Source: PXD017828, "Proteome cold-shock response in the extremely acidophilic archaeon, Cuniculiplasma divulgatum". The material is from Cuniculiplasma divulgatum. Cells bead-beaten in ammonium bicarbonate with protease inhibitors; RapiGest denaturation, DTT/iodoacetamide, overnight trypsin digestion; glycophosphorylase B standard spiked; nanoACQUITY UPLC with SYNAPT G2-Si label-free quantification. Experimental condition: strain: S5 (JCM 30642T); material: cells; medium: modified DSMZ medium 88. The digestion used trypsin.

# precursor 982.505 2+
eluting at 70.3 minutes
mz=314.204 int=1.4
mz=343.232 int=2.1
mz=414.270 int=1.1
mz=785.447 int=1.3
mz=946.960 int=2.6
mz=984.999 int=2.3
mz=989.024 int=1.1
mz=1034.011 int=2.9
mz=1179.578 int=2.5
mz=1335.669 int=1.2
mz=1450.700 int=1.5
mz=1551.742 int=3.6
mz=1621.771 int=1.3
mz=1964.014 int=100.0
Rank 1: SLIVTDGVFSMDGDIAPVK 90%
Intensity explained: 93%
Bond coverage: 7 of 18
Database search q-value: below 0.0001
Observed mass: 1962.995 Da
Order taken from the database: S1-I3, G7-V8, F9-I15, P17-K19
Assigned peaks:
b3 314.204
y3 343.232
y4 414.270
b8 785.447
y11 1179.578
y13 1335.669
y14 1450.700
y15 1551.742
b16 1621.771
precursor 1964.014